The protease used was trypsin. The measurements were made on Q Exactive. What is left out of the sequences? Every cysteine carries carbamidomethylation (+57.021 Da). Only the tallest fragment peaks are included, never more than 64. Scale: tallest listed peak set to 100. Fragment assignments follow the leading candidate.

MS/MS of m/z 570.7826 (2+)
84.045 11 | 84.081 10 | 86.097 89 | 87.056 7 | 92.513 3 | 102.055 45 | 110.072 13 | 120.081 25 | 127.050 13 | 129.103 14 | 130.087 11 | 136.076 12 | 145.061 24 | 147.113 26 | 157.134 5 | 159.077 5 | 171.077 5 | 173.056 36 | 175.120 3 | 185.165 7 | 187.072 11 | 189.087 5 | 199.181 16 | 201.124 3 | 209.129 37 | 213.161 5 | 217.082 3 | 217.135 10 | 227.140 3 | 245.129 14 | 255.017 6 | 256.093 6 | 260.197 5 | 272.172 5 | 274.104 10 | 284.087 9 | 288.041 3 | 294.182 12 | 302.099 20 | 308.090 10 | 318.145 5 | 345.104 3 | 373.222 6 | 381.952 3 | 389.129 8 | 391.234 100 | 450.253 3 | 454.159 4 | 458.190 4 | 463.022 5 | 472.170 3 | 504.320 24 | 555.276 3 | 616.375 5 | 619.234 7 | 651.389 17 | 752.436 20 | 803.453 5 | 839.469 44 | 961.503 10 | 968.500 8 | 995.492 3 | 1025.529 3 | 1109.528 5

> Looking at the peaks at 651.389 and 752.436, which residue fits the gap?
With a residue mass of 101.048, threonine (T) matches the gap of 101.047.

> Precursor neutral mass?
(m/z − 1.00728) × 2 = 1139.551 Da.

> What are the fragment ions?
147.11 [y(1)] | 294.18 [y(2)] | 391.23 [y(3)] | 504.32 [y(4)] | 651.39 [y(5)] | 752.44 [y(6)] | 839.47 [y(7)] | 1025.53 [y(9)] | 173.06 [b(2)] | 302.10 [b(3)] | 389.13 [b(4)] | 129.10 [y(1)-18] | 130.09 [y(1)-17] | 373.22 [y(3)-18] | 284.09 [b(3)-18] | 472.17 [b(5)-18] | 619.23 [b(6)-18] | 145.06 [a(2)] | 274.10 [a(3)] | 159.08 [internal-GE-28] | 171.08 [internal-ST-18] | 187.07 [internal-GE] | 189.09 [internal-ST] | 217.08 [internal-ES] | 217.14 [internal-PF-28] | 245.13 [internal-PF] | 84.05 [imm. E-18] | 84.08 [imm. K-17] | 86.10 [imm. L/I] | 102.06 [imm. E] | 120.08 [imm. F]

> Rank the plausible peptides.
N[Deamidated]GESTFLPFK
Conf.: confident

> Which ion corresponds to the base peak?
The m/z 391.234 peak is y(3), meaning the last 3 residues (PFK), charge 1+.

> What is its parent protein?
TEP1-F (A0A4D5RH81, Ixodes scapularis), residues 74 to 83.

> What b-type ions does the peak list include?
b2, b3 and b4.

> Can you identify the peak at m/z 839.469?
At m/z 839.469: y(7), corresponding to the last 7 residues (STFLPFK), charge 1+.